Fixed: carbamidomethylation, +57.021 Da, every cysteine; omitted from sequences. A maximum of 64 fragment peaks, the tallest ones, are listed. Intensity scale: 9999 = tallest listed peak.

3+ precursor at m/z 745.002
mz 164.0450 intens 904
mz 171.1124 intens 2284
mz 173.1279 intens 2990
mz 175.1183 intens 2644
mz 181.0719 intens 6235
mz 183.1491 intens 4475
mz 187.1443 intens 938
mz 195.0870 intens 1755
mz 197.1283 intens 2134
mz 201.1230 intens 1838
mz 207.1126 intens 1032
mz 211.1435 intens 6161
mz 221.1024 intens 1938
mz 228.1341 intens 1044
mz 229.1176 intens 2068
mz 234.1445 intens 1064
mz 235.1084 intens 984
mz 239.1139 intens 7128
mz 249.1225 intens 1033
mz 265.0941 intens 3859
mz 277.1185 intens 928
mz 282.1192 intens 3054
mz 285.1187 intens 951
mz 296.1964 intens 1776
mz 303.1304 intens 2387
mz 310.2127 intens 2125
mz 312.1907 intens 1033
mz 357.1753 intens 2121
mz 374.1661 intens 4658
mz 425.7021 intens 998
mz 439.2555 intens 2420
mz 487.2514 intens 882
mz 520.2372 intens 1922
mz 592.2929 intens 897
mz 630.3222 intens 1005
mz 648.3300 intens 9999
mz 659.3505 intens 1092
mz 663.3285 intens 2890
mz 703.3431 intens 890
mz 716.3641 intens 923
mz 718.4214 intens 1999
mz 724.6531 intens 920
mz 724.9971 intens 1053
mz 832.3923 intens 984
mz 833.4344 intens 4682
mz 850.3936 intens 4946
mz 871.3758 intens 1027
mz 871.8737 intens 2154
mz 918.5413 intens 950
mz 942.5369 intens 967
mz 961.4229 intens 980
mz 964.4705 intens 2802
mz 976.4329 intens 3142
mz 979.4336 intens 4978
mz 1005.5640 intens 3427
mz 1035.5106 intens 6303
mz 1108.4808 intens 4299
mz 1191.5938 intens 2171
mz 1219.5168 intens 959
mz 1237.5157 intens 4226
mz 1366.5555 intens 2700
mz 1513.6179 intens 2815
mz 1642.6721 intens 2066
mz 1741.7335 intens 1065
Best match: (+43.01)-HTPLVEFEEEESDKRESE
Estimated probability: 99%
Modified residues: carbamylation on the N-terminus
Elemental formula: C93H141N25O39
Explained intensity: 40%
Backbone bonds with an ion: 12 of 17
Protein match: Methylcrotonoyl-CoA carboxylase subunit alpha, mitochondrial (MCCC1, Q96RQ3)
Residues: 708-725
Organism: Homo sapiens
Neutral mass: 2231.984 Da
Order not shown by the fragments: P3-L4, S12-D13, R15-E18
Peak identities:
181.07	b1
282.12	b2
310.21	internal PLV
312.19	internal TPL
425.70	y7 2+
439.26	internal PLVE
520.24	y4
630.32	y5-H2O
648.33	y5
832.39	y7-H2O
850.39	y7
871.38	y14 2+
961.42	y8-H2O
976.43	y16 2+
979.43	y8
1108.48	y9
1219.52	y10-H2O
1237.52	y10
1366.56	y11
1513.62	y12
1642.67	y13
1741.73	y14

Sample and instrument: The sample was sourced from Homo sapiens. Recorded for this sample: material: lung tissue; clinical group: lung squamous cell carcinoma tumor; method: label-free LC-MS/MS, Q Exactive, basic reversed-phase fractionation; fraction: bRPLC fraction 04. The peptide ions were fragmented by HCD.